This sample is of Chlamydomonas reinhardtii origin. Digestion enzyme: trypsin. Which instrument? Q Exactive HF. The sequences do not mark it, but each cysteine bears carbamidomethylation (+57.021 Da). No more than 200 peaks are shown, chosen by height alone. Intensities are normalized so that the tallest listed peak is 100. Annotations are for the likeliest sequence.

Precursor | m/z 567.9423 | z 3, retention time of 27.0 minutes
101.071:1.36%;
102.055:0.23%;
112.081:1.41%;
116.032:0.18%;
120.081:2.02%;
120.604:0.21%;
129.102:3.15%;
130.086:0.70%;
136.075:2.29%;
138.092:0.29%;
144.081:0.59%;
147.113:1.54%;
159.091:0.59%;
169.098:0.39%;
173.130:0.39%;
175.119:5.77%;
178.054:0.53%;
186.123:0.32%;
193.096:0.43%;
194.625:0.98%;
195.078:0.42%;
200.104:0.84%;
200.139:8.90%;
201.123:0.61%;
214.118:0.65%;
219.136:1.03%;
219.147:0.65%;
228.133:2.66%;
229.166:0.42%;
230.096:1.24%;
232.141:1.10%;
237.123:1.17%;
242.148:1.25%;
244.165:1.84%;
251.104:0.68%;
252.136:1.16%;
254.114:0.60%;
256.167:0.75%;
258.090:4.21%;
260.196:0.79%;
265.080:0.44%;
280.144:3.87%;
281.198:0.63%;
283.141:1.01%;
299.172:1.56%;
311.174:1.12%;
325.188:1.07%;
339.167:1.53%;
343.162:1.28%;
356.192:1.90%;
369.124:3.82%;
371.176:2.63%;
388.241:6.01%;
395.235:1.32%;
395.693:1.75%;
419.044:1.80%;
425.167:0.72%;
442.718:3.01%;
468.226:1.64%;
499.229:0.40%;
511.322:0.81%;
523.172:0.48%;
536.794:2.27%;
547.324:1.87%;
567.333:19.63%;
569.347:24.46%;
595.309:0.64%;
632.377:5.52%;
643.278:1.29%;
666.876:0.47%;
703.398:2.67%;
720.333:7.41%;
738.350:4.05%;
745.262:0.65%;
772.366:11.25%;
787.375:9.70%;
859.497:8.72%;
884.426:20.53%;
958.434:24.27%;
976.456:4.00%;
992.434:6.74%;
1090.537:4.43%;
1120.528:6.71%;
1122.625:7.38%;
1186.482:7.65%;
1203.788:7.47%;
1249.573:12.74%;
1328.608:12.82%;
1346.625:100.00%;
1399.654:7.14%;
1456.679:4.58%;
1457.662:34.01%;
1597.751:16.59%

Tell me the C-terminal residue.
Arginine (R)

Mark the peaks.
101.071	imm Q
102.055	imm E
159.091	imm W
175.119	y1
194.625	y3^2+
200.139	a2
228.133	b2
230.096	internal PC-CO
242.148	internal LQ
252.136	y4^2+
258.090	internal PC
339.167	b3-NH3
356.192	b3
371.176	internal PCL
388.241	y3
395.693	y7^2+
499.229	internal LQPC
772.366	y7-H2O
976.456	y8
1249.573	y10
1328.608	y11-H2O
1346.625	y11
1456.679	y12-H2O
1457.662	y12-NH3

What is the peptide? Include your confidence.
NLQPCLWSAEDGRR
ID confidence: 99%

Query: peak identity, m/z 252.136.
m/z 252.136 is y4^2+: the last 4 residues (DGRR), charge 2+.

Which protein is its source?
Eukaryotic translation initiation factor 3 subunit I (CHLRE_03g194400v5, A8IWL4), residues 31 to 44.